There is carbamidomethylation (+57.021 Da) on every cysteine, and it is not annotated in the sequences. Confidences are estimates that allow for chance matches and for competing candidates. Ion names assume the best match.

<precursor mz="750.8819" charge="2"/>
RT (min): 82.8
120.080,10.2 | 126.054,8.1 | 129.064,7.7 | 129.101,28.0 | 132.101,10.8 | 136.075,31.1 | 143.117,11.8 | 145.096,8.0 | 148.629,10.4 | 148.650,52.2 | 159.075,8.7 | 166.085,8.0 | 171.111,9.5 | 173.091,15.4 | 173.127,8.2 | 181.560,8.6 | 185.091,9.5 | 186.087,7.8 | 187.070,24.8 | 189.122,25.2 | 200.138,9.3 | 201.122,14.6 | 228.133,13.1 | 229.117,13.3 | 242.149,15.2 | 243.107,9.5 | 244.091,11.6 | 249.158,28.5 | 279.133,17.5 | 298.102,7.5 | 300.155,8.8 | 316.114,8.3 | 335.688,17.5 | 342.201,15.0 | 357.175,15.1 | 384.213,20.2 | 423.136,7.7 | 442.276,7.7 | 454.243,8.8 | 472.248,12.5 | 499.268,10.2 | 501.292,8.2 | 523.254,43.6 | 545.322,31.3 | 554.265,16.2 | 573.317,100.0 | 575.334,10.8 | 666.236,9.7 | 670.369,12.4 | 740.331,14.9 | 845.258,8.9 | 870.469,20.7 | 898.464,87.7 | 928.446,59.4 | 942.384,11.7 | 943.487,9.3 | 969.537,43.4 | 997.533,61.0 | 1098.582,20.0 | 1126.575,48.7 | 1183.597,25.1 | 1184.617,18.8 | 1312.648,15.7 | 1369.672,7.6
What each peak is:
132.10 → y1 +L
189.12 → y2 +G
928.45 → y9
442.28 → b4
573.32 → b5 +M
670.37 → b6 +P
384.21 → b7++ +P
898.46 → b8 +M
997.53 → b9 +V
499.27 → b9++
1126.58 → b10 +E
1183.60 → b11 +G
1312.65 → b12 +E
1369.67 → b13 +G
171.11 → y2-H2O
300.16 → y3-H2O
357.18 → y4-H2O
545.32 → a5
870.47 → a8
969.54 → a9
1098.58 → a10
145.10 → internal AT-CO
159.08 → internal EG-CO
173.09 → internal AT
187.07 → internal EG
201.12 → internal VE-CO
229.12 → internal VE
244.09 → internal GEG
298.10 → internal EGE-H2O
316.11 → internal EGE
554.27 → internal PPMVE
Best match: RLATMPPMVEGEGL
Estimated confidence: near certain, 99%
Formula: C64H109N17O20S2; Calculated monoisotopic mass: 1499.7476 Da; Error: +1.1 ppm; Explained intensity: 61%; Bond coverage: 10 of 13; Species: Homo sapiens; Cleavage: one end was not made by the enzyme; Order not shown by the fragments: R1-T4

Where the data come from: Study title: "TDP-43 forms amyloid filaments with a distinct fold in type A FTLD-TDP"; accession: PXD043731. The sample is from Homo sapiens. Enzyme: chymotrypsin. These are HCD spectra acquired on Orbitrap Eclipse.